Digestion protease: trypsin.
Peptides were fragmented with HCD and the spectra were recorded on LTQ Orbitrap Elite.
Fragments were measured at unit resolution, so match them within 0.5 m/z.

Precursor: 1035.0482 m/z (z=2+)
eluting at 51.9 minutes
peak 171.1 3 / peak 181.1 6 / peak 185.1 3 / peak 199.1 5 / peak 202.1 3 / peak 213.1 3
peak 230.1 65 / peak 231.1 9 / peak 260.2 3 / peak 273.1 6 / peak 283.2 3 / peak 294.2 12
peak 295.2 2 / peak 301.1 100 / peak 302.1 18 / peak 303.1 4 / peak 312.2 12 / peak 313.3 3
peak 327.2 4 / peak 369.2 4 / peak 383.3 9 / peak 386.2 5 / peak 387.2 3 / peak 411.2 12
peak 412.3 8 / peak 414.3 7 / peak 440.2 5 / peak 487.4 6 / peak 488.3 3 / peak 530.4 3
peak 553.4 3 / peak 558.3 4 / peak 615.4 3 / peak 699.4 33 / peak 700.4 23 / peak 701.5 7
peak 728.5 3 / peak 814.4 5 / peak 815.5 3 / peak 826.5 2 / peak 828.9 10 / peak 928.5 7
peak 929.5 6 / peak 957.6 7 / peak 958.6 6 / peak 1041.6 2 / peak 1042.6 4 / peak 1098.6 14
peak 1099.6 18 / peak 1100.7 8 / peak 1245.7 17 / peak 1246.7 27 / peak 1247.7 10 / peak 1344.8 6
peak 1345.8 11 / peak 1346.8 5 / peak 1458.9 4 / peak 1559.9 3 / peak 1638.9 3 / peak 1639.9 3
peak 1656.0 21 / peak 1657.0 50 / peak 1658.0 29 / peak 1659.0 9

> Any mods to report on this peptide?
No.

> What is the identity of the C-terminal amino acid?
That is lysine (K).

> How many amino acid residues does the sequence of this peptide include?
The peptide is 19 residues long.

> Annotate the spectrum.
301.1 b3 | 230.1 b2 | 699.4 y6 | 1656.0 y15 | 1245.7 y11 | 1098.6 y10 | 828.9 y15 2+ | 928.5 y8 | 414.3 b4 | 487.4 y4 | 1344.8 y12 | 273.1 a3 | 814.4 y7 | 386.2 a4 | 1638.9 y15-NH3 | 1639.9 y15-NH3 13C | 260.2 y2 | 213.1 b2-NH3 | 815.5 y7 13C | 488.3 y4 13C | 283.2 b3-H2O | 202.1 a2 | 1041.6 y9

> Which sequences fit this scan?
DNAIPTLVFGLNDPDNIIK, secure, 99%